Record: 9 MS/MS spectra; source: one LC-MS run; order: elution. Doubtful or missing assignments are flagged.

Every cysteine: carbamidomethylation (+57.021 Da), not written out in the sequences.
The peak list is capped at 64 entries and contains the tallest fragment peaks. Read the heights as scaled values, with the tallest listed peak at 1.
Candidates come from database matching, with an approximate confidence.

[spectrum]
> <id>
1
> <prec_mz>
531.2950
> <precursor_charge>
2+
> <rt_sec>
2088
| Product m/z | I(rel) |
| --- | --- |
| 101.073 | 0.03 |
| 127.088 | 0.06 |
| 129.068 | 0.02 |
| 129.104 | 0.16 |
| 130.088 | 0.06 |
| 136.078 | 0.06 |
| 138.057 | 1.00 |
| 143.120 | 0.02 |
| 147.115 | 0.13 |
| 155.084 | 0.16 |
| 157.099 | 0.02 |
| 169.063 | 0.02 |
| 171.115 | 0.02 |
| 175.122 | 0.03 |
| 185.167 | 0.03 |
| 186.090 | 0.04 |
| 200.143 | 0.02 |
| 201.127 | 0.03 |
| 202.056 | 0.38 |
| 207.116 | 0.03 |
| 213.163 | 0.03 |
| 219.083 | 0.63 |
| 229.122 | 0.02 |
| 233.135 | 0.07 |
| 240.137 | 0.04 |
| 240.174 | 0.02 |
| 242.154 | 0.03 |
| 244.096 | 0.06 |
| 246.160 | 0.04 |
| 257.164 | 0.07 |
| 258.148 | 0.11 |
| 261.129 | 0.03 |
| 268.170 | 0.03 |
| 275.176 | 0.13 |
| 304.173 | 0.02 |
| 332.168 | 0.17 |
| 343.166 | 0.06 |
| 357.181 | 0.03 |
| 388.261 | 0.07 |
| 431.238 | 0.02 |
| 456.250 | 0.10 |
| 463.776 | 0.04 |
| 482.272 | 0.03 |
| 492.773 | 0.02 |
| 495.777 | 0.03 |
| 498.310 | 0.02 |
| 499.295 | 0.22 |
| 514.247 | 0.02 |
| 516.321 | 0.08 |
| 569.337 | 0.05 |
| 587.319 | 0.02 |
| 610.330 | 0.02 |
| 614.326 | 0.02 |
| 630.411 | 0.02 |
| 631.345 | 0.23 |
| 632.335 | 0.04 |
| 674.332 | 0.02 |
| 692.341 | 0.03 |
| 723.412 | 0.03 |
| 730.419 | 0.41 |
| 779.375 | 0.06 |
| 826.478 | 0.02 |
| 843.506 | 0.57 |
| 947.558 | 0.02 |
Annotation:
- 147.12: y1
- 275.18: y2
- 388.26: y3
- 516.32: y4
- 631.35: y5
- 730.42: y6
- 843.51: y7
- 495.78: y8²⁺
- 219.08: b2
- 332.17: b3
- 431.24: b4
- 674.33: b6
- 129.10: y1-H2O
- 130.09: y1-NH3
- 257.16: y2-H2O
- 258.15: y2-NH3
- 498.31: y4-H2O
- 499.30: y4-NH3
- 614.33: y5-NH3
- 826.48: y7-NH3
- 463.78: y8-CH4SO²⁺
- 155.08: b2-CH4SO
- 268.17: b3-CH4SO
- 610.33: b6-CH4SO
- 723.41: b7-CH4SO
- 304.17: a3
- 185.17: internal IV-CO
- 213.16: internal IV
- 233.14: internal M[Oxidation]I-CO
- 242.15: internal QI
- 244.10: internal DQ
- 261.13: internal M[Oxidation]I
- 343.17: internal VDQ
- 357.18: internal DQI
- 456.25: internal IVDQ
- 101.07: immonium Q
Leading candidate: AM[Oxidation]IVDQIQK 99%
Mass error: +15.8 ppm
Share of listed intensity explained: 64%
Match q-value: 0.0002
Precursor neutral mass: 1060.575 Da
Order not fixed by the main ion series: none

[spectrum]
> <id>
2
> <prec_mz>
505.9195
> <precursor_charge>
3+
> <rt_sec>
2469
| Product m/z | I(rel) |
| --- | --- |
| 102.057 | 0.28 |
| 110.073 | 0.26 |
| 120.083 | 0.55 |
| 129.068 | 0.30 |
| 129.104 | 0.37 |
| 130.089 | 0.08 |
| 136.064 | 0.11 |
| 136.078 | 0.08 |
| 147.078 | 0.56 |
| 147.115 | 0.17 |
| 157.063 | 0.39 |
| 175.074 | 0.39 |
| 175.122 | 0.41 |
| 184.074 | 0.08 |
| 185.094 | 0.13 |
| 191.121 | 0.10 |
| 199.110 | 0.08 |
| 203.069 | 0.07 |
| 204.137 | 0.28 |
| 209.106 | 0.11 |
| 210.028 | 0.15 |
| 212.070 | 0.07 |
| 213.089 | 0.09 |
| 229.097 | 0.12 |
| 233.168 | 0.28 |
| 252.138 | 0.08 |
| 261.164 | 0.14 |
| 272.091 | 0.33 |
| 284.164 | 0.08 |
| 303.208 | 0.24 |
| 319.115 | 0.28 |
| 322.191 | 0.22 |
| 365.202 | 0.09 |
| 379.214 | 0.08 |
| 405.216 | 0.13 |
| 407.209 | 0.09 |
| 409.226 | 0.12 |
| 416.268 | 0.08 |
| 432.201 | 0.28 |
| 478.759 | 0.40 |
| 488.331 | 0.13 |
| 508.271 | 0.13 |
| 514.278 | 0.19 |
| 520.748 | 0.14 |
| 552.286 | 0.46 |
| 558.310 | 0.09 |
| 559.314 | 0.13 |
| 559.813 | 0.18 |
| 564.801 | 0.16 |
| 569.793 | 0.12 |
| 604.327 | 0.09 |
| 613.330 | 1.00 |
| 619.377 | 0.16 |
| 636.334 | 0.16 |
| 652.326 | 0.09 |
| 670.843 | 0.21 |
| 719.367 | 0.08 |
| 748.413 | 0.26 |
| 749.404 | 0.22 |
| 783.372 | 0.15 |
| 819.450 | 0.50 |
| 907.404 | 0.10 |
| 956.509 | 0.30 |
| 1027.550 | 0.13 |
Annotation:
- 175.12: y1
- 488.33: y4
- 748.41: y6
- 819.45: y7
- 956.51: y8
- 478.76: y8²⁺
- 1027.55: y9
- 514.28: y9²⁺
- 564.80: y10²⁺
- 613.33: y11²⁺
- 409.23: y11³⁺
- 670.84: y12²⁺
- 175.07: b2
- 604.33: y11-H2O²⁺
- 157.06: b2-H2O
- 272.09: b3-H2O
- 147.08: a2
- 185.09: internal DP-CO
- 199.11: internal PT
- 203.07: internal SD
- 209.11: internal AH
- 213.09: internal DP
- 407.21: internal PTAH
- 102.06: immonium E
- 110.07: immonium H
Leading candidate: SSDPTAHAEMSLIR at M+1 90%
Share of listed intensity explained: 50%
Precursor neutral mass: 1514.737 Da (M+1 peak)
Order not fixed by the main ion series: E9-M10, S11-I13

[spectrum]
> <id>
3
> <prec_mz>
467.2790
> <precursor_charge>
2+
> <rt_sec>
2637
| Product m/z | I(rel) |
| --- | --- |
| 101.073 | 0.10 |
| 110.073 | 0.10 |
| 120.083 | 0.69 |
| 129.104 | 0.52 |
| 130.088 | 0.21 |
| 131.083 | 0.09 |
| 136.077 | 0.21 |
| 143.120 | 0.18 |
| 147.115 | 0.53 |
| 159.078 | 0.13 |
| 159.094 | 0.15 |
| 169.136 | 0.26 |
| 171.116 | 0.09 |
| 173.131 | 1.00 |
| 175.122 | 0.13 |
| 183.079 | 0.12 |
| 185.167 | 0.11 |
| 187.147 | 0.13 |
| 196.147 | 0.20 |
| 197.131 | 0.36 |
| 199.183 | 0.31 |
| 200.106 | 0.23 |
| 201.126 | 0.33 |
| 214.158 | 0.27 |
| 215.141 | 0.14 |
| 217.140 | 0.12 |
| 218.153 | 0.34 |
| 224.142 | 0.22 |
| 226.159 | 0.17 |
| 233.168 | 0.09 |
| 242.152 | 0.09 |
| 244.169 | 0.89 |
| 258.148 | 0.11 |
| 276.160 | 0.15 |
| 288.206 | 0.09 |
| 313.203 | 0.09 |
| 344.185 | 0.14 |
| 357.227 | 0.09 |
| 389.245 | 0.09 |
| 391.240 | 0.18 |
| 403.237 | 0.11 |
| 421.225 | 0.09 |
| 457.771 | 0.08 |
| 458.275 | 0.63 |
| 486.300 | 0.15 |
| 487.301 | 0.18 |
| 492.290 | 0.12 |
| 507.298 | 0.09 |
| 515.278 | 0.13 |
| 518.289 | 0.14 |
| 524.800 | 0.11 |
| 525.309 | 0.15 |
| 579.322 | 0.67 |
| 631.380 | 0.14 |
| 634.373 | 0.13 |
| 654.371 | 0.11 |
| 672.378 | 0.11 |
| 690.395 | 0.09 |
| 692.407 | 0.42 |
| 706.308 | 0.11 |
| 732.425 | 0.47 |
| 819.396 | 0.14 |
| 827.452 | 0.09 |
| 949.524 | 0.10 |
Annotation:
- 147.12: y1
- 244.17: y2
- 391.24: y3
- 492.29: y4
- 579.32: y5
- 692.41: y6
- 242.15: b2
- 690.40: b6
- 129.10: y1-H2O
- 130.09: y1-NH3
- 226.16: y2-H2O
- 224.14: b2-H2O
- 525.31: b5-H2O
- 672.38: b6-H2O
- 101.07: a1
- 214.16: a2
- 458.28: parent-H2O²⁺
- 120.08: immonium F
Leading candidate: QLISTFPK 99%
Mass error: +11.1 ppm
Share of listed intensity explained: 43%
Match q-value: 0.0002
Precursor neutral mass: 932.543 Da
Order not fixed by the main ion series: Q1-L2

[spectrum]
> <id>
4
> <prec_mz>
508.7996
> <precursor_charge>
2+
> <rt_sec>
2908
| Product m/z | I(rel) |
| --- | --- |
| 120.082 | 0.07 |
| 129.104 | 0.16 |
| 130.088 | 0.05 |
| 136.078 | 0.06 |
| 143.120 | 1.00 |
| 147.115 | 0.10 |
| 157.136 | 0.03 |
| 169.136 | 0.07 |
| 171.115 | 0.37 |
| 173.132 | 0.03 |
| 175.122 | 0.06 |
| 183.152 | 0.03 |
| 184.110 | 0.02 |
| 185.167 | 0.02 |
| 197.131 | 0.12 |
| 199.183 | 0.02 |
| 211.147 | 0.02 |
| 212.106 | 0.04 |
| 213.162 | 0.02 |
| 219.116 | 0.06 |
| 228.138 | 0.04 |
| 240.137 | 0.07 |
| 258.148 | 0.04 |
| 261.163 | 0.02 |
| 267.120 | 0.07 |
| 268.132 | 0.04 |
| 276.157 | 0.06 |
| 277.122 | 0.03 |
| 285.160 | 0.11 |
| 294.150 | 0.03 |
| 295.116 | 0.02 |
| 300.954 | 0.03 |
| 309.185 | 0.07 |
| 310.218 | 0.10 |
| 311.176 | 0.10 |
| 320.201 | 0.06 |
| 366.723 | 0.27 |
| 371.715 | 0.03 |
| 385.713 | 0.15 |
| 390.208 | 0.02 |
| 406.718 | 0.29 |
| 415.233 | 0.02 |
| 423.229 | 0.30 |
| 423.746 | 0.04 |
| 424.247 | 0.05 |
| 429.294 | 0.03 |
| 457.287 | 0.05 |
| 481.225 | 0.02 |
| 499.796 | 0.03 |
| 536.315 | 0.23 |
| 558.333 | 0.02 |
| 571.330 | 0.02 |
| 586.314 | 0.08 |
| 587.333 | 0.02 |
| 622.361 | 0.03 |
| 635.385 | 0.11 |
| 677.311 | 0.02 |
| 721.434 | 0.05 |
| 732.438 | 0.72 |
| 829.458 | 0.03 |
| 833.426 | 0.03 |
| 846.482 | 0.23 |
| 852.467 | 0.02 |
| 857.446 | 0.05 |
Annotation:
- 147.12: y1
- 276.16: y2
- 423.23: y3
- 536.32: y4
- 635.39: y5
- 732.44: y6
- 366.72: y6²⁺
- 846.48: y7
- 423.75: y7²⁺
- 171.12: b2
- 285.16: b3
- 129.10: y1-H2O
- 130.09: y1-NH3
- 258.15: y2-H2O
- 829.46: y7-NH3
- 415.23: y7-NH3²⁺
- 268.13: b3-NH3
- 852.47: b8-H2O
- 143.12: a2
- 499.80: parent-H2O²⁺
- 169.14: internal PV-CO
- 184.11: internal NP-CO
- 185.17: internal VI-CO
- 197.13: internal PV
- 212.11: internal NP
- 213.16: internal VI
- 228.14: internal LN
- 261.16: internal IF
- 277.12: internal FE
- 310.22: internal PVI
- 311.18: internal NPV
- 390.21: internal IFE
- 457.29: internal PVIF
- 120.08: immonium F
Leading candidate: GLNPVIFEK 99%
Mass error: +14.2 ppm
Share of listed intensity explained: 75%
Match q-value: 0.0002
Precursor neutral mass: 1015.585 Da
Order not fixed by the main ion series: G1-L2

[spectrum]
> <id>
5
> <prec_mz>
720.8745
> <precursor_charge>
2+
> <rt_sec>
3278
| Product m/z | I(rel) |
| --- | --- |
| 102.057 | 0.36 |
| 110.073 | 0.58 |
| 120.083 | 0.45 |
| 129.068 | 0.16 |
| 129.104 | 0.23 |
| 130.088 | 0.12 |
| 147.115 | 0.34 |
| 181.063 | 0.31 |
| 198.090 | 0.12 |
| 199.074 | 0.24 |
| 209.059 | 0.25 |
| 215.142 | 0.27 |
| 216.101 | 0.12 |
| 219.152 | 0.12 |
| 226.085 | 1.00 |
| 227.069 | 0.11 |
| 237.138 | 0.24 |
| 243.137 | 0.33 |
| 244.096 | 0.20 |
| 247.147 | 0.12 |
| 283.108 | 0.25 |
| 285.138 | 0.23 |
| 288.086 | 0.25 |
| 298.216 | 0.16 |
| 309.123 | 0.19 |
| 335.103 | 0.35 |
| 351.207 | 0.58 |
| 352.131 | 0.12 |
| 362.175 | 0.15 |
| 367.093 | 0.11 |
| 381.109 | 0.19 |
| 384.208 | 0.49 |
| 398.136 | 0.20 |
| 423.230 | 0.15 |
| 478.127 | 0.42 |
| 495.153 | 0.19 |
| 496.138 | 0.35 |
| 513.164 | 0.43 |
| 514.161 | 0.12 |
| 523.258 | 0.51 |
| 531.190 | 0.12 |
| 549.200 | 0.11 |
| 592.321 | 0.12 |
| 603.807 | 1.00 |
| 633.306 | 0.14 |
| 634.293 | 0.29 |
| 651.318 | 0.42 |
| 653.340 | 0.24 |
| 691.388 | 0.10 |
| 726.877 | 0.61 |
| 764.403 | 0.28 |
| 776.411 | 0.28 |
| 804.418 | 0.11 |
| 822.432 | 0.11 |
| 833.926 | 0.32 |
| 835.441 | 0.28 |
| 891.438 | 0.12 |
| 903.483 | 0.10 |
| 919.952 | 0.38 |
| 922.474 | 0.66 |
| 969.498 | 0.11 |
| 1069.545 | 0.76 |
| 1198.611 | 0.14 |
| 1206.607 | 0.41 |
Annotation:
- 147.12: y1
- 592.32: y6
- 691.39: y7
- 822.43: y8
- 969.50: y9
- 1198.61: y12
- 243.14: b2
- 129.10: y1-H2O
- 130.09: y1-NH3
- 362.18: y3-NH3
- 804.42: y8-H2O
- 215.14: a2
- 102.06: immonium E
- 120.08: immonium F
Leading candidate: IEAGTFMVAAAMTK 90%
Mass error: +13.3 ppm
Share of listed intensity explained: 16%
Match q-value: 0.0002
Precursor neutral mass: 1439.734 Da
Order not fixed by the main ion series: I1-E2, A3-T5, A9-T13

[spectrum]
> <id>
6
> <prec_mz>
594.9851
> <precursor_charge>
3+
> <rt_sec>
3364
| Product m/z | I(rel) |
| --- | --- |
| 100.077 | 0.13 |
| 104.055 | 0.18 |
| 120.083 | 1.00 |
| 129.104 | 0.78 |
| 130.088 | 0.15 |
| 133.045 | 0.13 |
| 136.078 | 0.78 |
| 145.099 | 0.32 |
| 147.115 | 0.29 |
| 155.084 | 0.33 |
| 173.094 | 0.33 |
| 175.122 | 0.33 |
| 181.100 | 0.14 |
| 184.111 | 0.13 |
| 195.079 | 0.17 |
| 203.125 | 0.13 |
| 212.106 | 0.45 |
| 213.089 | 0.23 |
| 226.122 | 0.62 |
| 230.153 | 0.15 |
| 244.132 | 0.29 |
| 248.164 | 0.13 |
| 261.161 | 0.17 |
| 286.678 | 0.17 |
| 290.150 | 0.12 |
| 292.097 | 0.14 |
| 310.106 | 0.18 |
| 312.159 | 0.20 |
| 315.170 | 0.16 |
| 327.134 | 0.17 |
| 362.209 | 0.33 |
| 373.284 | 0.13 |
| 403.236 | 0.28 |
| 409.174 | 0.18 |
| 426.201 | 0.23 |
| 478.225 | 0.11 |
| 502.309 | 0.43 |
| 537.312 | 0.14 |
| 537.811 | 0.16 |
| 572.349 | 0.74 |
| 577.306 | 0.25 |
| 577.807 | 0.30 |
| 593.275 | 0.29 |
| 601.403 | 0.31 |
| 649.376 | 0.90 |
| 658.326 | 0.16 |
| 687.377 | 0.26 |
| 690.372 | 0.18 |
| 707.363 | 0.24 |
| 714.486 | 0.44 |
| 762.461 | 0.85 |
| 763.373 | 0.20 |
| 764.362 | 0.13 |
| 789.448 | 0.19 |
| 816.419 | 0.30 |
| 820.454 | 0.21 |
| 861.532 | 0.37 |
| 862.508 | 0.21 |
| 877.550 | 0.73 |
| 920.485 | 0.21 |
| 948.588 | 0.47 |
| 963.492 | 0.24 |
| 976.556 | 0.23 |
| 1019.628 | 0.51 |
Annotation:
- 147.12: y1
- 261.16: y2
- 362.21: y3
- 572.35: y5
- 286.68: y5²⁺
- 687.38: y6
- 816.42: y7
- 963.49: y8
- 230.15: b2
- 707.36: b6
- 820.45: b7
- 129.10: y1-H2O
- 130.09: y1-NH3
- 244.13: y2-NH3
- 173.09: y3-NH3²⁺
- 120.08: immonium F
- 133.05: immonium C(cam)
Leading candidate: TKFGLCLFEDPITNK 99%
Mass error: +17.5 ppm
Share of listed intensity explained: 30%
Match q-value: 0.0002
Precursor neutral mass: 1781.933 Da
Order not fixed by the main ion series: T1-K2, F3-C6, P11-I12
Another precursor seems to contribute: NPDVLFVIDR/2 at m/z 594.34, with y1 175.12, b2 212.11, y2 290.15, b3 327.13, y3 403.24, b4 426.20, y4 502.31, y5 649.38, y6 762.46, y7 861.53, y8 976.56

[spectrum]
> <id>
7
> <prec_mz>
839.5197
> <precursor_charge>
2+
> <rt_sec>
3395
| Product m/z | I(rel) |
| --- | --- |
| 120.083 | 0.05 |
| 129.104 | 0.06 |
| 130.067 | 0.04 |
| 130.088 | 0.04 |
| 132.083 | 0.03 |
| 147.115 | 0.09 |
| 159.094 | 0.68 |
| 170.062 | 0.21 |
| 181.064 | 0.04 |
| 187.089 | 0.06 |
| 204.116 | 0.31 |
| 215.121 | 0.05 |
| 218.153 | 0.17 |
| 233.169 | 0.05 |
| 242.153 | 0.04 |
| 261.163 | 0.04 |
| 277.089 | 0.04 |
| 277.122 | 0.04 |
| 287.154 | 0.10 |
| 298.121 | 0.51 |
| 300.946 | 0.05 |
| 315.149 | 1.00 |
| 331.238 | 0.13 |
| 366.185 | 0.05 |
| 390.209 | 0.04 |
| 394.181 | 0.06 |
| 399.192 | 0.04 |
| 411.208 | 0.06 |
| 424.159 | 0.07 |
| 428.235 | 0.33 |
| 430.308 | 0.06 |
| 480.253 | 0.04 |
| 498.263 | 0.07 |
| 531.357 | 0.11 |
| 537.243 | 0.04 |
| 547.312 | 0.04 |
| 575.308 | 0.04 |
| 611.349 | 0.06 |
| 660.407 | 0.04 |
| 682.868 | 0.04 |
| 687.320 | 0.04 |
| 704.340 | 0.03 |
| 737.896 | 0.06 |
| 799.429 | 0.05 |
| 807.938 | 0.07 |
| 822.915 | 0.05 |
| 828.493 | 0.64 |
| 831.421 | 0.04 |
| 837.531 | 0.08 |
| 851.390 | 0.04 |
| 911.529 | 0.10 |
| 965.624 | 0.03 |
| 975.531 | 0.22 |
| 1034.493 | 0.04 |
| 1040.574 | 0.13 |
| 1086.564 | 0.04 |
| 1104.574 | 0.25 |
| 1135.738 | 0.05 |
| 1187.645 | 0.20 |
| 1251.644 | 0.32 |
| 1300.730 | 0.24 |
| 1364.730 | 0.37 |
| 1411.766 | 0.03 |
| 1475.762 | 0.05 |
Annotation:
- 837.53: y7
- 965.62: y8
- 1135.74: y10
Leading candidate: AMINLGIKPIIEPIR 60%
Precursor neutral mass: 1677.025 Da

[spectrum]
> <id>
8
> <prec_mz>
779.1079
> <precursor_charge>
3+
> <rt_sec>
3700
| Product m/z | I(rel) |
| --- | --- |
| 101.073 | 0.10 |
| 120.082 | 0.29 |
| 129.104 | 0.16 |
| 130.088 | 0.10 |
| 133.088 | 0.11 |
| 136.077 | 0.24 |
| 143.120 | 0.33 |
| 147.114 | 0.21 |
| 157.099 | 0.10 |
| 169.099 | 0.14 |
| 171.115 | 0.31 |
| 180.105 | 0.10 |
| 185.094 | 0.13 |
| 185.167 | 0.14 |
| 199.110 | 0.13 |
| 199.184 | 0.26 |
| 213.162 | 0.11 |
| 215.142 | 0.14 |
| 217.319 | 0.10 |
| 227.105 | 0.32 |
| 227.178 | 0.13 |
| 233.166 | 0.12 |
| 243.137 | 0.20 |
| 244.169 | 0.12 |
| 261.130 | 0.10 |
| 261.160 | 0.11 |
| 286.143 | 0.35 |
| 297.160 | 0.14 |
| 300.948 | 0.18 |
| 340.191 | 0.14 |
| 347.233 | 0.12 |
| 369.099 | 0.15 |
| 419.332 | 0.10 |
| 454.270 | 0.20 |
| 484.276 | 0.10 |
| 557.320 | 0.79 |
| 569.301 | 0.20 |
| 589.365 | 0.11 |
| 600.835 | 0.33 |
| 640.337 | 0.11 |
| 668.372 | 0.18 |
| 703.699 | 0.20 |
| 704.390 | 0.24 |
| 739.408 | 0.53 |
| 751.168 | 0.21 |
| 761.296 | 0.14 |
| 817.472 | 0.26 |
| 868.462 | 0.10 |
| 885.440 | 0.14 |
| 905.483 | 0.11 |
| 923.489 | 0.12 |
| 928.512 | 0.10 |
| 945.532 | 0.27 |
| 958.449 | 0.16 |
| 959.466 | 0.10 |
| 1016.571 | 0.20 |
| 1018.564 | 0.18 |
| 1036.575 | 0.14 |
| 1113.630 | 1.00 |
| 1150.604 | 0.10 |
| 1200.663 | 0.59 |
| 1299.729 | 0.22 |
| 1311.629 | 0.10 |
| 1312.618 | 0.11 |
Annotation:
- 147.11: y1
- 347.23: y3
- 589.37: y5
- 704.39: y6
- 817.47: y7
- 945.53: y8
- 1016.57: y9
- 1113.63: y10
- 557.32: y10²⁺
- 1200.66: y11
- 600.84: y11²⁺
- 1299.73: y12
- 171.12: b2
- 286.14: b3
- 668.37: b7
- 739.41: b8
- 923.49: b10
- 1036.58: b11
- 129.10: y1-H2O
- 130.09: y1-NH3
- 928.51: y8-NH3
- 905.48: b10-H2O
- 1018.56: b11-H2O
- 143.12: a2
- 157.10: internal PS-CO
- 169.10: internal AP
- 185.09: internal PS
- 185.17: internal IV-CO
- 213.16: internal IV
- 215.14: internal LT
- 243.14: internal EL
- 297.16: internal PAQ
- 454.27: internal PLTAA
- 101.07: immonium Q
Leading candidate: AVDPLTAAPSIVSPAQLDELSIK 99%
Mass error: +14.4 ppm
Share of listed intensity explained: 65%
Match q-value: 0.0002
Precursor neutral mass: 2334.302 Da
Order not fixed by the main ion series: A1-V2, P4-A7, P9-S10, E19-L20, S21-I22

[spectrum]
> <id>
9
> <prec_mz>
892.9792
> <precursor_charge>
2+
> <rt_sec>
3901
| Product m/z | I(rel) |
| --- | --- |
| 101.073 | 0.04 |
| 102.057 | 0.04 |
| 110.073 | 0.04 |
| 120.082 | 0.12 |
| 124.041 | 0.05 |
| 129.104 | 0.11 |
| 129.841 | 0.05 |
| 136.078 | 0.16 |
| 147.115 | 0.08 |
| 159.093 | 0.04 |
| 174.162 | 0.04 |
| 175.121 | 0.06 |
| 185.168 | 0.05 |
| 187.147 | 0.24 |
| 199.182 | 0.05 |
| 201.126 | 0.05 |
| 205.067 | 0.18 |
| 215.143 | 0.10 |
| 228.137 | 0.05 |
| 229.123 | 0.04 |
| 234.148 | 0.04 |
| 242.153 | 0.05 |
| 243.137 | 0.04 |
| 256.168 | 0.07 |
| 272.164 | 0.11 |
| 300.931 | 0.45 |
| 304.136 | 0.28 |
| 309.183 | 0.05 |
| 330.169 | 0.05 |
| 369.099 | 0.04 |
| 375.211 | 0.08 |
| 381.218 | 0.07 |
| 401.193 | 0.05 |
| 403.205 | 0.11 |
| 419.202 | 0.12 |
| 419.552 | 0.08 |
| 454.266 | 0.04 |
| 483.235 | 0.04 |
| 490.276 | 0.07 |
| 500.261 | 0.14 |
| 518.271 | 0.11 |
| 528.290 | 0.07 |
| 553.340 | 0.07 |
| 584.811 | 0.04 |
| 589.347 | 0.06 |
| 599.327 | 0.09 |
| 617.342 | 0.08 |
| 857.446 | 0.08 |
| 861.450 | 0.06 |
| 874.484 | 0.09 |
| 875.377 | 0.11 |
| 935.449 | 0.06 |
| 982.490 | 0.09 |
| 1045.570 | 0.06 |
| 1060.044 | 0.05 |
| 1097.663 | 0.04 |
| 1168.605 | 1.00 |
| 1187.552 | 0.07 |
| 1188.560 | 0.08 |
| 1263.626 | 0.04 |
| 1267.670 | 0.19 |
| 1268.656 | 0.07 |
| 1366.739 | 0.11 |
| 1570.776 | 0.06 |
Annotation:
- 147.12: y1
- 234.15: y2
- 381.22: y3
- 528.29: y4
- 857.45: y7
- 1168.61: y10
- 584.81: y10²⁺
- 1267.67: y11
- 1366.74: y12
- 215.14: b2
- 272.16: b3
- 419.20: b4
- 518.27: b5
- 617.34: b6
- 129.10: y1-H2O
- 401.19: b4-H2O
- 500.26: b5-H2O
- 553.34: b6-CH4SO
- 599.33: b6-H2O
- 187.15: a2
- 490.28: a5
- 589.35: a6
- 201.13: internal VT
- 205.07: internal GM[Oxidation]
- 229.12: internal DL
- 304.14: internal GM[Oxidation]V
- 330.17: internal TDL
- 403.21: internal GM[Oxidation]VV
- 120.08: immonium F
Leading candidate: TIGM[Oxidation]VVPDVTDLFFSK 90%
Mass error: +20.8 ppm
Share of listed intensity explained: 60%
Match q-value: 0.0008
Precursor neutral mass: 1783.944 Da
Order not fixed by the main ion series: T1-I2, P7-V9, T10-L12

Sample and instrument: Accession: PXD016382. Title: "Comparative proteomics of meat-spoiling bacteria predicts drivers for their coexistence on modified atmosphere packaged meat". The sample: material: bacterial cells; medium: meat simulation medium; time: exponential growth phase. Protein digestion was performed with trypsin. Spectra were recorded on Q Exactive HF-X using HCD fragmentation.